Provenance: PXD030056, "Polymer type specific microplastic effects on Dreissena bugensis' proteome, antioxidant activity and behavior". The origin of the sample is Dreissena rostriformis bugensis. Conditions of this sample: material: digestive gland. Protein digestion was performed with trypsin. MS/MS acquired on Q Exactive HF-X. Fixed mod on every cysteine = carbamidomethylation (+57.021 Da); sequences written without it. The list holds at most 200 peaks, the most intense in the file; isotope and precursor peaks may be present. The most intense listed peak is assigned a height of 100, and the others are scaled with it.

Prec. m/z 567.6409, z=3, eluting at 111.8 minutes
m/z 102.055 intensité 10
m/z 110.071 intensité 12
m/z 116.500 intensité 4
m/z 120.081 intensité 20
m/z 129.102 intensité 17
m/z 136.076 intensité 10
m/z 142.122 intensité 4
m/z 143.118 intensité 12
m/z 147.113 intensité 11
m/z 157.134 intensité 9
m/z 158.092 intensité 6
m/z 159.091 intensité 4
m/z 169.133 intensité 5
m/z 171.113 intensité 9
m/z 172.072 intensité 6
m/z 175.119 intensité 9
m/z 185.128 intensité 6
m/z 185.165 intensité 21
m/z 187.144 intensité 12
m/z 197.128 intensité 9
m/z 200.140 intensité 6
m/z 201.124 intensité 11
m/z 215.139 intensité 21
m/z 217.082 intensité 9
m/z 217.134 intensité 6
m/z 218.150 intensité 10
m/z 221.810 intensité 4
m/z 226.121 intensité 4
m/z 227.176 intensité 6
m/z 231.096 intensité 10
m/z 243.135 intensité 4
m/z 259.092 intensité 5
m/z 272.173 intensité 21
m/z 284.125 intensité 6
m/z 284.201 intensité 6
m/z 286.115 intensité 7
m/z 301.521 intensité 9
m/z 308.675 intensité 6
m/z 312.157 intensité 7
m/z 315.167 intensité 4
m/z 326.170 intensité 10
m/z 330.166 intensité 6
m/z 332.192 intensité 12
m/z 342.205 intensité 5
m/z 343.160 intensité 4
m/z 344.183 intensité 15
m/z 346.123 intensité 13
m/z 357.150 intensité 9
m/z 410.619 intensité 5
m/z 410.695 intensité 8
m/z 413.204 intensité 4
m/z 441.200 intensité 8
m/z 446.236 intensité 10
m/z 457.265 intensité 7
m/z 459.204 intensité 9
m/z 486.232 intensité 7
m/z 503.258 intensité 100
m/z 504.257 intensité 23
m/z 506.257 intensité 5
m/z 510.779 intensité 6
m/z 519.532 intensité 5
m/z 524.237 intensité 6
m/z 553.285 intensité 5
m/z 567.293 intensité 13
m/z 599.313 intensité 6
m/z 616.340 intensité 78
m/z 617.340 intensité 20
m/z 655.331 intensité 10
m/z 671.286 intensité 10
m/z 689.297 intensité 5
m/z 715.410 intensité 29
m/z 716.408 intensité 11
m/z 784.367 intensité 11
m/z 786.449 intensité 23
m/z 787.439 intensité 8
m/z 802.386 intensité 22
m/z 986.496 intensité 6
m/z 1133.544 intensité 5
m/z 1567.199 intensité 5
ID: ITELSEELAVIGNNAK
Probability correct: 99%
PTMs: none
Molecular formula: C73H125N19O27
Calculated monoisotopic mass: 1699.8992 Da
Explained intensity: 70%
Bond coverage: 12 of 15
From protein: Tropomyosin (DPMN_114642, A0A9D4QRY0)
Residues whose order the peaks leave open: I1-T2, S5-E7
Peak identities:
102.055 imm. E
129.102 y1-H2O
143.118 int AV-CO
147.113 y1
157.134 int LA-CO
171.113 int AV
172.072 int GN
185.128 int LA
187.144 a2
197.128 b2-H2O
200.140 y2-H2O
201.124 y2-NH3
215.139 b2
217.082 int SE
218.150 y2
231.096 int TE
243.135 int EL
259.092 int EE
286.115 int GNN
308.675 y6++
312.157 int ELS-H2O
315.167 y3-NH3
326.170 b3-H2O
330.166 int ELS
332.192 y3
344.183 b3
346.123 int SEE
357.150 int GNNA
446.236 y4
457.265 b4
486.232 y5-NH3
503.258 y5
504.257 y5 13C
599.313 y6-NH3
616.340 y6
617.340 y6 13C
655.331 b6-H2O
715.410 y7
716.408 y7 13C
784.367 b7-H2O
786.449 y8
802.386 b7
986.496 b9